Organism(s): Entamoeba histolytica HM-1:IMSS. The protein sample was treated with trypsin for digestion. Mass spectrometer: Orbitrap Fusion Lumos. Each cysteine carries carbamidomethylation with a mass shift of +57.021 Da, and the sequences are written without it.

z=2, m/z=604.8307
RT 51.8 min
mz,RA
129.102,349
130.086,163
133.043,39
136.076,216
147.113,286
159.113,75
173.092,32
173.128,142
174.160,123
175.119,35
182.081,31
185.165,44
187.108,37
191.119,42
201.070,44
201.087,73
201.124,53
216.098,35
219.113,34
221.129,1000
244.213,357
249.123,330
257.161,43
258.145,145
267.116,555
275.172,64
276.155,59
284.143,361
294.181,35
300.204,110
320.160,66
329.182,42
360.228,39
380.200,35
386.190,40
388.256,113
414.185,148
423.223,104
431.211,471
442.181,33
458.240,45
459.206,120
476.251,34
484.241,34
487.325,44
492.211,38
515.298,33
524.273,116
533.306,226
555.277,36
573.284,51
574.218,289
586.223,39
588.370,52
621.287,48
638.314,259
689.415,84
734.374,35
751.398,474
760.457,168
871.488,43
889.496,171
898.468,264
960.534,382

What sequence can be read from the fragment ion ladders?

Precursor m/z 604.8307 at 2+ works out to 1207.647 Da neutral mass.

From the C-terminus, the y series, with water plus one proton (19.018) as its origin:
y1 147.113: +128.095 = K
y2 275.172: +128.059 = Q
y3 388.256: +113.084 = L/I
y4 487.325: +99.069 = V
y5 588.370: +101.045 = T
y6 689.415: +101.045 = T
y7 760.457: +71.042 = A
y8 889.496: +129.039 = E
y9 960.534: +71.038 = A
From the last y ion up to MH+: 248.12 = possibly F + T (order not shown)

b ladder (N-terminus first), start = proton (1.007):
b2 249.123: +248.116 = possibly F + T (order not shown)
b3 320.160: +71.037 = A
b? 621.287: +301.127 = unidentified residues

Partial sequence: <248.116>AEATTVLQK. L = Leu or Ile.

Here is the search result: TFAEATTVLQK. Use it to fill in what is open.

TF accounts for the 248.116 gap (calc. 248.116).
Its calculated mass is 1207.645 Da, and the precursor gives 1207.647.

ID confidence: 99%
Labelled peaks:
  147.113 y1
  275.172 y2
  388.256 y3
  487.325 y4
  588.370 y5
  689.415 y6
  760.457 y7
  889.496 y8
  960.534 y9
  249.123 b2
  320.160 b3
  621.287 b6
  129.102 y1-H2O
  130.086 y1-NH3
  257.161 y2-H2O
  258.145 y2-NH3
  871.488 y8-H2O
  221.129 a2